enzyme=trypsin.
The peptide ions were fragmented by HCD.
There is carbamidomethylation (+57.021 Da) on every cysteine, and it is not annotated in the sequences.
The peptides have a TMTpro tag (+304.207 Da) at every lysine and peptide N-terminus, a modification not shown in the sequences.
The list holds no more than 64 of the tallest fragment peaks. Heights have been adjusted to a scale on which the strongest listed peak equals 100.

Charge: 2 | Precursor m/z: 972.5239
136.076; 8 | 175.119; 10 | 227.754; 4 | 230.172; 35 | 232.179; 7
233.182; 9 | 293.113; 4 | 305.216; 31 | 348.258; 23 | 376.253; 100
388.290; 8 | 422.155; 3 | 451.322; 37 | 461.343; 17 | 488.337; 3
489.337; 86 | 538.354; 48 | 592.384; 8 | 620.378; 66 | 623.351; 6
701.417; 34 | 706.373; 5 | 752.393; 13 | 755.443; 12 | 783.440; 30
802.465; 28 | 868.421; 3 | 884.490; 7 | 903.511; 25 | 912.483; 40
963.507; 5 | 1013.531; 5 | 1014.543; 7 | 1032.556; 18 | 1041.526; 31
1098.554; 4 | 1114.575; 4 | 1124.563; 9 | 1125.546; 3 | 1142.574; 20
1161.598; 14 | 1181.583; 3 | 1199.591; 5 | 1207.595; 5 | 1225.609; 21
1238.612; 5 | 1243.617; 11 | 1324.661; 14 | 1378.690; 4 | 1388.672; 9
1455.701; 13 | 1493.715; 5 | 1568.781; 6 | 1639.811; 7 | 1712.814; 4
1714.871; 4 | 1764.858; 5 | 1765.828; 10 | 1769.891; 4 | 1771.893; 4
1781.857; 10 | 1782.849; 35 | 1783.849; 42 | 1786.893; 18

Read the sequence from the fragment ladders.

A neutral mass of 1943.033 Da follows from the precursor at m/z 972.5239 with charge 2+.

y series, C-terminal residue first, counted from water plus a proton (19.018):
y1 451.322: +432.304 = K(+304.21)
y2 538.354: +87.032 = S
y3 701.417: +163.063 = Y
y4 802.465: +101.048 = T
y5 903.511: +101.046 = T
y6 1032.556: +129.045 = E
y7 1161.598: +129.042 = E
y8 1324.661: +163.063 = Y
y9 1455.701: +131.040 = M
y10 1568.781: +113.080 = L/I
The whole peptide (MH+) lies 375.26 above the last y ion, matching A with the terminal +304.21

b series read N-terminus first; origin at a proton (1.007):
b1 376.253: +375.246 = A with the terminal +304.21
b2 489.337: +113.084 = L/I
b3 620.378: +131.041 = M
b4 783.440: +163.062 = Y
b5 912.483: +129.043 = E
b6 1041.526: +129.043 = E
b7 1142.574: +101.048 = T
b8 1243.617: +101.043 = T
b10 1493.715: +250.098 = a gap, perhaps S + Y
From: last b ion; to: whole peptide (MH+ - H2O); difference: 432.31 = K(+304.21)

Peptide: AIMYEETTYSK | calculated mass: 1943.021 Da. The ladders do not distinguish L from I.

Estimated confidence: secure, 99%
Peak labels:
451.322 y1
538.354 y2
701.417 y3
802.465 y4
903.511 y5
1032.556 y6
1161.598 y7
1324.661 y8
1455.701 y9
1568.781 y10
376.253 b1
489.337 b2
620.378 b3
783.440 b4
912.483 b5
1041.526 b6
1142.574 b7
1243.617 b8
1493.715 b10
1014.543 y6-H2O
1124.563 b7-H2O
1225.609 b8-H2O
1388.672 b9-H2O
348.258 a1
461.343 a2
592.384 a3
755.443 a4
884.490 a5
1013.531 a6
1114.575 a7
963.507 prec-H2O(2+)
293.113 YE internal
422.155 YEE internal
136.076 imm. Y
305.216 cleaved tag